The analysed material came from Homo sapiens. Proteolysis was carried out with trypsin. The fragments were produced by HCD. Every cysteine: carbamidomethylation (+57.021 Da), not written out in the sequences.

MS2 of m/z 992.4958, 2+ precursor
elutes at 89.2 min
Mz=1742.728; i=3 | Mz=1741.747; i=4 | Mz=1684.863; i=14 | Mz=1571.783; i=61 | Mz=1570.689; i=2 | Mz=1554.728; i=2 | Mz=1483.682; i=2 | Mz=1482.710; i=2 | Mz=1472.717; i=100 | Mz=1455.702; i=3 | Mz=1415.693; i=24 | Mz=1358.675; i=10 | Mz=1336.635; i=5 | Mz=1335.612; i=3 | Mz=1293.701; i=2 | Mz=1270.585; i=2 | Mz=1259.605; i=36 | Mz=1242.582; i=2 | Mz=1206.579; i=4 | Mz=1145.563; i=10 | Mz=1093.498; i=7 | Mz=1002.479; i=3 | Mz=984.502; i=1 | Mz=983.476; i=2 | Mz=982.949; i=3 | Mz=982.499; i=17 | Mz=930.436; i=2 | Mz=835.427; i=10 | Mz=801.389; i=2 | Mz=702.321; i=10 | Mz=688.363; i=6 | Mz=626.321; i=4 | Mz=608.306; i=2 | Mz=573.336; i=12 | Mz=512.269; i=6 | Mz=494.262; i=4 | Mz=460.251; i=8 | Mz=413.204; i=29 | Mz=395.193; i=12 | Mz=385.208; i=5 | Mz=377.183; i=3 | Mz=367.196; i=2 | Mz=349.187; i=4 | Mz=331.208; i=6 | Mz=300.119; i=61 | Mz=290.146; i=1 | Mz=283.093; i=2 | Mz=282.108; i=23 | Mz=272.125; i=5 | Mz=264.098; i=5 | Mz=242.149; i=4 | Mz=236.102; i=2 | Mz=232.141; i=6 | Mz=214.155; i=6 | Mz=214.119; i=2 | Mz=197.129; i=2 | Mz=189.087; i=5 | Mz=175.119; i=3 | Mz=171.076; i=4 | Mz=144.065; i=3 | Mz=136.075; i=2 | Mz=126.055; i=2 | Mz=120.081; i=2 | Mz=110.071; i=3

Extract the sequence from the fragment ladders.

Precursor neutral mass is 1982.977 Da (m/z 992.4958, charge state 2+).

The y series is read from the C-terminus and starts from water plus a proton (19.018):
y1 175.119: +156.101 = R
y2 232.141: +57.022 = G
y3 331.208: +99.067 = V
y4 460.251: +129.043 = E
y5 573.336: +113.085 = L/I
y6 688.363: +115.027 = D
y7 835.427: +147.064 = F
y8 982.499: +147.072 = F
y9 1145.563: +163.064 = Y
y10 1259.605: +114.042 = N
y11 1358.675: +99.070 = V
y12 1415.693: +57.018 = G
y13 1472.717: +57.024 = G
y14 1571.783: +99.066 = V
y15 1684.863: +113.080 = L/I
Delta mass, final y ion to intact peptide (MH+): 299.12 = a gap, left open

b series, N-terminal residue first, counted from a proton (1.007):
b? 300.119: +299.112 = a gap, left open
b? 413.204: +113.085 = L/I
b? 512.269: +99.065 = V
b? 626.321: +114.052 = maybe N, or G + G

Reading, N- to C-terminus: [299.112 Da]LVGGVNYFFDLEVGR (unresolved stretches are given as masses). Each L may be isoleucine.

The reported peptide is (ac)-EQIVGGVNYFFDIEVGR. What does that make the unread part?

299.112: (ac)-EQ, 299.112 by calculation
The peptide's calculated mass is 1982.974 Da.

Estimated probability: 99%
Peak annotations:
y13	1472.717
b2	300.119
y14	1571.783
y10	1259.605
b3	413.204
y12	1415.693
b2-H2O	282.108
y8	982.499
y15	1684.863
y5	573.336
b3-H2O	395.193
y7	835.427
y9	1145.563
y11	1358.675
y4	460.251
int(QI-CO)	214.155
y6	688.363
y2	232.141
y3	331.208
b4	512.269
a3	385.208
a2	272.125
int(QI)	242.149
b4-H2O	494.262
b6	626.321
y1	175.119
a1	144.065
y13-NH3	1455.702
int(VNY)	377.183
y10-NH3	1242.582
imm. F	120.081
b6-H2O	608.306
b2-NH3	283.093
imm. Y	136.075
int(VN)	214.119